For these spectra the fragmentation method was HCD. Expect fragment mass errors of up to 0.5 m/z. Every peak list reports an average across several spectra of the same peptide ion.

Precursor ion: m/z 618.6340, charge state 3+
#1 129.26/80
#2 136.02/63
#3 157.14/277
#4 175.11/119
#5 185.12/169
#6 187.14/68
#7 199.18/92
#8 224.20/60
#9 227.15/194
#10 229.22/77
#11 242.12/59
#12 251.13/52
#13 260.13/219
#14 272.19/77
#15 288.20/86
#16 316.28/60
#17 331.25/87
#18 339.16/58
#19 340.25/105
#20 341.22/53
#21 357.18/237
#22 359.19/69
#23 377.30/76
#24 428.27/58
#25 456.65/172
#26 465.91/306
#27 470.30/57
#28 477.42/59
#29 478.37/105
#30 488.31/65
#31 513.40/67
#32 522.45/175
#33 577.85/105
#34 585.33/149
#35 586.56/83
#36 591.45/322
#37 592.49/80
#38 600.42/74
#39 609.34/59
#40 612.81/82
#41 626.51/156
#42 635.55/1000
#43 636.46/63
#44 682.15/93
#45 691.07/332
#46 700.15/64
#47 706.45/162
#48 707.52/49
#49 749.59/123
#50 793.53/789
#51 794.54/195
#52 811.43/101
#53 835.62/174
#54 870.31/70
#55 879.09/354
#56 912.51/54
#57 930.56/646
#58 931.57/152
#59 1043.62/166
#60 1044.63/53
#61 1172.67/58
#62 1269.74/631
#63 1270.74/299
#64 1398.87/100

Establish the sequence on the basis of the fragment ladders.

Neutral mass 1852.880 Da (precursor m/z 618.6340, 3+).

y series, read from the C-terminus, starting from water plus a proton (19.018):
y1 175.11: +156.09 = R
y3 377.30: +202.19 = a gap that fits A + M, or C + V, or D + S, or T + T (order open)
y4 478.37: +101.07 = T
y5 591.45: +113.08 = L/I
y6 706.45: +115.00 = D
y7 793.53: +87.08 = S
y8 930.56: +137.03 = H
y9 1043.62: +113.06 = L/I
y10 1172.67: +129.05 = E
y11 1269.74: +97.07 = P
y12 1398.87: +129.13 = E
The whole peptide (MH+) lies 455.02 above the last y ion, matching an unread stretch

b series, reading in from the N-terminus, initial value a proton (1.007):
b2 185.12: +184.11 = a gap that fits A + L/I, or P + S (order open)
b3 242.12: +57.00 = G
b4 357.18: +115.06 = D
b6 585.33: +228.15 = a gap that fits D + L/I, or E + V, or M + P, or N + N (order open)
b8 811.43: +226.10 = a gap that fits E + P, or L/I + L/I (order open)

Joining the ladders at b 357.18 and y 1398.87: 98.84 = V

So far the sequence reads <gap 184.11>GDVEPELHSDLT<gap 202.19>R, with masses in place of the unread parts. Leu and Ile weigh the same, so both are written L.

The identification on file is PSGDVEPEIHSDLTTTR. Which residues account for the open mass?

Gap 184.11 -> PS (184.085)
Gap 202.19 -> TT (202.095)
Peptide mass: 1852.880 Da (calculated).

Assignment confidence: 99%
Annotated peaks:
635.55  y11²⁺
793.53  y7
930.56  y8
1269.74  y11
879.09  y16²⁺
691.07  y12-H2O²⁺
591.45  y5
465.91  y8²⁺
1270.74  y11 iso1
157.14  a2 or y1-H2O
357.18  b4
794.54  y7 iso1
522.45  y9²⁺ or b10-H2O²⁺
835.62  y15²⁺
185.12  b2
1043.62  y9
706.45  y6
626.51  y11-H2O²⁺
931.57  y8 iso1
585.33  b6
749.59  y13²⁺
175.11  y1
577.85  y10-H2O²⁺
478.37  y4
811.43  b8
1398.87  y12
612.81  parent-H2O³⁺
592.49  y5 iso1
377.30  y3
359.19  y3-H2O
513.40  y9-H2O²⁺
700.15  y12²⁺
224.20  b3-H2O
242.12  b3
339.16  b4-H2O
1172.67  y10
428.27  a5
912.51  y8-H2O
1044.63  y9 iso1
707.52  y6 iso1